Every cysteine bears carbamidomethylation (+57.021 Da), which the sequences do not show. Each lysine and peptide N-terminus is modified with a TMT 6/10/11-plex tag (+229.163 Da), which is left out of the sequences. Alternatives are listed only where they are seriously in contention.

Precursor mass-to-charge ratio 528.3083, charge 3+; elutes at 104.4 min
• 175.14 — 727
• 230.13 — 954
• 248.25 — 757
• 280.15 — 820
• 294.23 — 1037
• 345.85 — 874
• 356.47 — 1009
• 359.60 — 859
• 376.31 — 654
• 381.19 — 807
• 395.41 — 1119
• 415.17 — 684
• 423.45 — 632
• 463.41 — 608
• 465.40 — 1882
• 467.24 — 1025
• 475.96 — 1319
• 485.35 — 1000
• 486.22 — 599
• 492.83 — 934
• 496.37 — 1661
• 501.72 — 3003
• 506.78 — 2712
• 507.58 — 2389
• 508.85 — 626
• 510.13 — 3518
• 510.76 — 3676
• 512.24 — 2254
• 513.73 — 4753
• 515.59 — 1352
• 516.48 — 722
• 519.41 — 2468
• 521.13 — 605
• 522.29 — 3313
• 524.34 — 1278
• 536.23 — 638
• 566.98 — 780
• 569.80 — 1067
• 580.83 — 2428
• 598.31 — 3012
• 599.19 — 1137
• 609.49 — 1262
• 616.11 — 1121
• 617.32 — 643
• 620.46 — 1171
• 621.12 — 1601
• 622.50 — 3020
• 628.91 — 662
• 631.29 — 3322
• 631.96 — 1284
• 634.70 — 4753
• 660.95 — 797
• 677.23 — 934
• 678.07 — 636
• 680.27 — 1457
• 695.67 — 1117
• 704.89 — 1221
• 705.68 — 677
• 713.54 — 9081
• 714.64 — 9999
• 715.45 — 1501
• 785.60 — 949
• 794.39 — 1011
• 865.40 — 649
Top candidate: KMAGSNITFR
Probability: 99%
Mods: only the fixed ones
Formula: C64[13C]8H121N17[15N]2O18S
Monoisotopic mass: 1581.9067 Da
Mass error: -2.3 ppm
Intensity explained: 19%
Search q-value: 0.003
Precursor neutral mass: 1581.903 Da
Order taken from the database: G4-S5
Identified fragments:
631.29 → b8^2
522.29 → p-H2O^3
622.50 → b8-H2O^2
580.83 → b7^2
524.34 → b6^2
704.89 → b9^2
395.41 → b3^2
294.23 → b1^2
467.24 → b5^2
794.39 → y7
175.14 → y1
865.40 → y8
536.23 → y4

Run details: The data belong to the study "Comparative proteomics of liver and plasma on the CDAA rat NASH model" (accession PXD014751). The sample was taken from Rattus norvegicus. Sample details: strain: Han Wistar (RjHan:WI); time: 12 weeks on diet; diet: CDAA and CSAA animals mixed in one TMT plex. The proteins had been digested by trypsin. Instrument: Orbitrap Fusion Lumos (fragmentation by CID). Fragment tolerance: 0.5 m/z.